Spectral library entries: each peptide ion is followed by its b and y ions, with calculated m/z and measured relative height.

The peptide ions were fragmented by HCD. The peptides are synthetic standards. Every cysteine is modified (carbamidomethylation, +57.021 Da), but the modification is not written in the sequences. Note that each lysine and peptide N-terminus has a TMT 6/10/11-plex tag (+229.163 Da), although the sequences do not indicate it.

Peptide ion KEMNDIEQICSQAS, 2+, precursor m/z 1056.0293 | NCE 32
106.050 (0.01) = y1
305.146 (0.03) = y3
392.178 (0.02) = y4
552.208 (0.03) = y5
587.428 (0.08) = b1
659.857 (0.33) = b7(2+)
665.292 (0.01) = y6
716.471 (0.03) = b2
723.887 (1.00) = b8(2+)
780.429 (0.37) = b9(2+)
847.511 (0.03) = b3
860.444 (0.18) = b10(2+)
903.960 (0.11) = b11(2+)
961.554 (0.04) = b4
967.989 (0.11) = b12(2+)
1003.508 (0.09) = b13(2+)
1076.581 (0.20) = b5
1189.665 (0.08) = b6
1318.708 (0.14) = b7
1446.766 (0.13) = b8
1559.850 (0.05) = b9

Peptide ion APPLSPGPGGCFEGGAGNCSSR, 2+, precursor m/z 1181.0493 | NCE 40
175.119 (0.18) = y1
262.151 (0.06) = y2
301.207 (1.00) = b1
349.183 (0.06) = y3
398.260 (0.27) = b2
495.313 (0.03) = b3
509.214 (0.09) = y4
608.397 (0.18) = b4
623.257 (0.05) = y5
680.278 (0.14) = y6
695.429 (0.15) = b5
751.315 (0.07) = y7
756.801 (0.13) = y15(2+)
785.312 (0.07) = y16(2+)
808.337 (0.13) = y8
833.839 (0.21) = y17(2+)
849.503 (0.03) = b7
865.358 (0.67) = y9
877.354 (0.03) = y18(2+)
994.401 (0.22) = y10
1030.949 (0.16) = y21(2+)
1141.469 (0.24) = y11
1301.500 (0.11) = y12
1358.521 (0.12) = y13
1415.543 (0.12) = y14
1512.595 (0.21) = y15
1569.617 (0.19) = y16
1666.670 (0.51) = y17
1753.702 (0.13) = y18
1866.786 (0.05) = y19
1963.839 (0.07) = y20

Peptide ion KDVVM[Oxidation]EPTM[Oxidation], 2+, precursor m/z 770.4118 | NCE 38
166.053 (1.00) = y1
267.101 (0.69) = y2
364.154 (0.90) = y3
450.800 (0.88) = b4(2+)
524.317 (0.47) = b5(2+)
587.428 (0.33) = b1
588.839 (0.51) = b6(2+)
637.365 (0.17) = b7(2+)
687.889 (0.19) = b8(2+)
702.455 (0.77) = b2
801.523 (0.46) = b3
900.592 (0.55) = b4
1047.627 (0.09) = b5
1176.670 (0.13) = b6

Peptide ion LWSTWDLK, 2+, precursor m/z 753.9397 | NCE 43
343.254 (1.00) = b1
376.276 (0.51) = y1
489.360 (0.86) = y2
529.334 (0.29) = b2
604.387 (0.20) = y3
616.366 (0.22) = b3
717.413 (0.13) = b4
790.466 (0.12) = y4
891.514 (0.08) = y5
903.493 (0.04) = b5
978.546 (0.11) = y6
1018.520 (0.22) = b6
1131.604 (0.02) = b7
1164.625 (0.07) = y7

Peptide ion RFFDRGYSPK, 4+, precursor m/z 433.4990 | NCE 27
193.639 (0.14) = b1(2+)
237.168 (0.74) = y2(2+)
267.173 (0.02) = b2(2+)
280.684 (0.08) = y3(2+)
317.850 (0.12) = b5(3+)
336.857 (0.05) = b6(3+)
376.276 (0.58) = y1
391.212 (0.08) = b7(3+)
398.221 (0.20) = b4(2+)
420.223 (0.31) = b8(3+)
452.573 (0.04) = b9(3+)
468.777 (0.14) = y6(2+)
473.328 (1.00) = y2
476.272 (0.02) = b5(2+)
526.290 (0.77) = y7(2+)
560.361 (0.08) = y3
599.825 (0.06) = y8(2+)
629.830 (0.02) = b8(2+)
673.359 (0.09) = y9(2+)
780.445 (0.03) = y5